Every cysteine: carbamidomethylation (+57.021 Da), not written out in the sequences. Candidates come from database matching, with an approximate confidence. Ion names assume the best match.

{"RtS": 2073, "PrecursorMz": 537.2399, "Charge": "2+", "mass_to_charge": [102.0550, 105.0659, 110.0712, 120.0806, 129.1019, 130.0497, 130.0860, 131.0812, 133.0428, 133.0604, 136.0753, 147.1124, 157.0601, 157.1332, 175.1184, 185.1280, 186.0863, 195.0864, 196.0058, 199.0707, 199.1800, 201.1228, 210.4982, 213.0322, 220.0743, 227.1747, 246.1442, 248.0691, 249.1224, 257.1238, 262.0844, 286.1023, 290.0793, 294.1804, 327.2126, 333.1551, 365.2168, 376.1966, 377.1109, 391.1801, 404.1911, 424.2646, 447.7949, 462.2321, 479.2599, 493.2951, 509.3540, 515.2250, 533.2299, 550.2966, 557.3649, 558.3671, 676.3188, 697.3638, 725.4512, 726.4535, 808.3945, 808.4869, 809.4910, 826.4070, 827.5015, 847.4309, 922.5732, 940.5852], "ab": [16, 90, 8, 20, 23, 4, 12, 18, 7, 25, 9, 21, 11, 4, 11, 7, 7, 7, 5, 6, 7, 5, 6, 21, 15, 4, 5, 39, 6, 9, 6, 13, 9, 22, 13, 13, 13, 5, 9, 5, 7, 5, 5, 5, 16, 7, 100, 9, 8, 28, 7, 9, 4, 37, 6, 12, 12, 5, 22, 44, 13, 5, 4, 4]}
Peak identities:
- 102.0550: imm(E)
- 120.0806: imm(F)
- 129.1019: y1-18
- 130.0860: y1-17
- 133.0428: imm(C(cam))
- 147.1124: y1
- 220.0743: a2
- 248.0691: b2
- 257.1238: internal ANA
- 294.1804: y2
- 333.1551: internal FAN
- 365.2168: y3
- 377.1109: b3
- 404.1911: internal FANA
- 462.2321: y4-17
- 479.2599: y4
- 550.2966: y5
- 697.3638: y6
- 808.3945: y7-18
- 826.4070: y7
Best candidate: SCEFANAFK
Match confidence: firm
Next best: -
PTMs: only the fixed ones | Calculated mass: 1072.4648 Da | Precursor mass error: +0.4 ppm | Observed mass: 1072.465 Da | Specificity: one end was not made by the enzyme

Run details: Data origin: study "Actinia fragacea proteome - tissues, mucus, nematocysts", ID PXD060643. Species: Actinia fragacea. Experimental condition: extract: SDT buffer protein extract, trypsin digest. The proteins were cleaved with trypsin. Instrument: Q Exactive HF (fragmentation by HCD).